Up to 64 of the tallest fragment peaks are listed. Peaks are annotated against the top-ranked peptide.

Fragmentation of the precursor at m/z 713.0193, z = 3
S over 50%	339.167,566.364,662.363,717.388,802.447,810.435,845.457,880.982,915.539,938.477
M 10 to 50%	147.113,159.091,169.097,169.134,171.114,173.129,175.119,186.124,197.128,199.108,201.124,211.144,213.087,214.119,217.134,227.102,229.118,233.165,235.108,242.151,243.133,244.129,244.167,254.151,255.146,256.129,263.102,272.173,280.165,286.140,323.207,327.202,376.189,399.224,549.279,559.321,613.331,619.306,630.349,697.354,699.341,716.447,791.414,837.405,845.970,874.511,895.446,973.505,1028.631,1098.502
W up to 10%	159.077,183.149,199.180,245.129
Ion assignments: 175.12 -> y1, 186.12 -> a2, 214.12 -> b2, 255.15 -> y2-NH3, 272.17 -> y2, 286.14 -> internal GVE, 327.20 -> b3, 399.22 -> internal VIEG, 549.28 -> y4, 662.36 -> y5, 791.41 -> y6, 938.48 -> y7, 1098.50 -> y8
Putative peptide: NVIEGQGVEIC[+57.0215]FELYNPR (confidence 99%)
Precursor mass error: +2.4 ppm | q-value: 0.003 | Organism: Homo sapiens | Order not shown by the fragments: N1-V2, E4-I10, Y15-N16

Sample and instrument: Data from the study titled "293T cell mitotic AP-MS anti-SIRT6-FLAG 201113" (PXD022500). Origin (species): Homo sapiens. Experimental condition: strain: HEK293T; material: cells; treatment: paclitaxel (mitotic arrest); time: mitosis; medium: DMEM with 10% fetal bovine serum; extract: anti-FLAG immunoprecipitation, in-gel digest. The proteins had been digested by trypsin. Acquisition: HCD on Q Exactive HF.